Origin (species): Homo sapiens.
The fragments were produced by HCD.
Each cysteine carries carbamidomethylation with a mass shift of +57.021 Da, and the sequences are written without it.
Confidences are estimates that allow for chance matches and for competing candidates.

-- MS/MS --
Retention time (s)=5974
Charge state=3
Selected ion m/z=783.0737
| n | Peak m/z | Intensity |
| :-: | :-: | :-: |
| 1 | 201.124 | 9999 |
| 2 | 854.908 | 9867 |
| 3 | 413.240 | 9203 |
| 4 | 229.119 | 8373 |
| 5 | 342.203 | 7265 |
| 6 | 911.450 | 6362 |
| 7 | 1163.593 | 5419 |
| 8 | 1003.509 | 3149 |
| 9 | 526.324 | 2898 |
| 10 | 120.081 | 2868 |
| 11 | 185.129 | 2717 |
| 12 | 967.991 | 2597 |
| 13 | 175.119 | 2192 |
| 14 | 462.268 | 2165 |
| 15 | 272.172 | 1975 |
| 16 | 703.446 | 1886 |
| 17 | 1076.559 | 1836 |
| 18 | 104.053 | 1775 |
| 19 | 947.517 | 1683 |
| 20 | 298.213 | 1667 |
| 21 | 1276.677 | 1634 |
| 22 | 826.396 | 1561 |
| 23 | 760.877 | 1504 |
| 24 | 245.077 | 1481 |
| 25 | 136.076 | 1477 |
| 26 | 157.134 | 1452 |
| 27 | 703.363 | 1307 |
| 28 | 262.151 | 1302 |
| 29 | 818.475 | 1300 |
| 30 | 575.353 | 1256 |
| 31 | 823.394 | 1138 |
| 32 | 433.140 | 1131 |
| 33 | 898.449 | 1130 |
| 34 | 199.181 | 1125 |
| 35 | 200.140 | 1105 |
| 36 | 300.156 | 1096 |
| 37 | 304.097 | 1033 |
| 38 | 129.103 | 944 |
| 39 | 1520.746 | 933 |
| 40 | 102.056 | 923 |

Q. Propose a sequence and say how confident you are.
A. DIIAILGMDELSEEDKLTVSR - near certain, 99%

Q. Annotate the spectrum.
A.
175.119	y1
262.151	y2
462.268	y4
575.353	y5
703.446	y6
818.475	y7
947.517	y8
1076.559	y9
1163.593	y10
1276.677	y11
703.363	y12 2+
1520.746	y13
760.877	y13 2+
826.396	y14 2+
854.908	y15 2+
911.450	y16 2+
967.991	y17 2+
1003.509	y18 2+
229.119	b2
342.203	b3
413.240	b4
526.324	b5
201.124	a2
157.134	internal IA-CO
185.129	internal IA
245.077	internal DE
298.213	internal IIA
304.097	internal GMD
433.140	internal GMDE
102.056	immonium E
104.053	immonium M

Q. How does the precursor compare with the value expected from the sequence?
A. The deviation from the calculated m/z of 783.0736 is +0.2 ppm.

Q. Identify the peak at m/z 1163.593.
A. The peak at m/z 1163.593 is y10: the last 10 residues (SEEDKLTVSR), charge 1+.

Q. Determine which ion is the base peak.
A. m/z: 201.124 | Ion: a2 | Description: the first 2 residues (DI), charge 1+, minus CO